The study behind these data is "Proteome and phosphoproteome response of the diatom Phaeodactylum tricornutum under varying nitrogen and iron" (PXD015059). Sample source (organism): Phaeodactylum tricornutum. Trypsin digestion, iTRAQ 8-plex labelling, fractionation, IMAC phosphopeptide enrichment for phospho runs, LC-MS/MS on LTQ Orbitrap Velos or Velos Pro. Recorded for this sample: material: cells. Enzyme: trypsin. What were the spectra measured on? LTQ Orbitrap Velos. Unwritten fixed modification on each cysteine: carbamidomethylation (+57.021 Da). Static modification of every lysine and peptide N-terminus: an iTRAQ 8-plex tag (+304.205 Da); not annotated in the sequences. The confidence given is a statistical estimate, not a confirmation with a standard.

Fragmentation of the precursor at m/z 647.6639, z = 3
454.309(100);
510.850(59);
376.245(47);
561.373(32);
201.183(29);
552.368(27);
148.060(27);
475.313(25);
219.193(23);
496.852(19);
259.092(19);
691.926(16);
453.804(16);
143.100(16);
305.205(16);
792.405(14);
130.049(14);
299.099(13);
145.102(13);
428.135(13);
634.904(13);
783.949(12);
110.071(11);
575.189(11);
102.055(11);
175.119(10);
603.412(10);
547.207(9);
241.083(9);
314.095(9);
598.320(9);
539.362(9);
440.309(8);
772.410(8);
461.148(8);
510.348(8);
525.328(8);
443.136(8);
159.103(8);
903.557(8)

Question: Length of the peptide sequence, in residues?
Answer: Peptide length = 11 residues.

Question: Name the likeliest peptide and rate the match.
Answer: AVKITFNS[Phospho]DEE [98%]

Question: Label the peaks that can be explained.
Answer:
102.06: imm E
130.05: y1-H2O
148.06: y1
259.09: y2-H2O
376.25: b1
454.31: b3++
461.15: y4-H3PO4
475.31: b2
510.85: b4++
552.37: b5-H2O++
561.37: b5++
575.19: y5-H3PO4
634.90: b6++
691.93: b7++
783.95: b9-H3PO4++

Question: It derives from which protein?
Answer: RNA helicase (PTTT1_LOCUS46609, A0A8J9SVH6), residues 407 to 417.

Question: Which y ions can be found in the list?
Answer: y1.